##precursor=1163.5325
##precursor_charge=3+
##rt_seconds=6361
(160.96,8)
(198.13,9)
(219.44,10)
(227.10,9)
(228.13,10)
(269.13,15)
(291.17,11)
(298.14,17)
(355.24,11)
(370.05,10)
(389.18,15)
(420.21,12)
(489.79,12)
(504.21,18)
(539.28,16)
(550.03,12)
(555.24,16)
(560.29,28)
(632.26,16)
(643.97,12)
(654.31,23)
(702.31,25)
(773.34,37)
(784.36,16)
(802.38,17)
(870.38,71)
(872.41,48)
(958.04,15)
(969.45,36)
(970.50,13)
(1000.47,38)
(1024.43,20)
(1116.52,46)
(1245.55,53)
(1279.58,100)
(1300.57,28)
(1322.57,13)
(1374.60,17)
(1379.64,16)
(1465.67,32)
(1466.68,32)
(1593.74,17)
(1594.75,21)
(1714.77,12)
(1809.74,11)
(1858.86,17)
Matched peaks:
  420.21 y_4
  654.31 y_6 +SF
  870.38 y_8 +SE
  969.45 y_9 +V
  1116.52 y_10 +F
  1279.58 y_11 +Y
  1465.67 y_13 +SV
  1593.74 y_14 +Q
  702.31 b_7
  773.34 b_8 +A
  872.41 b_9 +V
  1000.47 b_10 +Q
  1300.57 y_22-NH3++
  1714.77 b_16-H2O
  227.10 PE internal
  228.13 VQ internal
  298.14 PEA internal
  389.18 QPY internal
  504.21 PYQD internal
  539.28 PEAAAV internal
  632.26 PYQDQ internal
  1466.68 y_13 isotope
  1594.75 y_14 isotope
Sequence: AFDPEAAAVQPYQDQTYQSVYFVSESFSDAK - fairly confident, 90%
Modifications: none | Elemental formula: C158H222N36O54 | Monoisotopic mass: 3487.5732 Da | Bonds covered: 12 of 30 | Observed mass: 3487.576 Da | Order not fixed by the main ion series: A1-A7, P11-Y17, S19-V20, S24-E25, S26-F27, S28-K31

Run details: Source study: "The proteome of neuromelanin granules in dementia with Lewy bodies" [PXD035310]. Sample origin: Homo sapiens. The digesting enzyme was trypsin. Spectra were acquired by HCD fragmentation; the instrument was Orbitrap Fusion Lumos.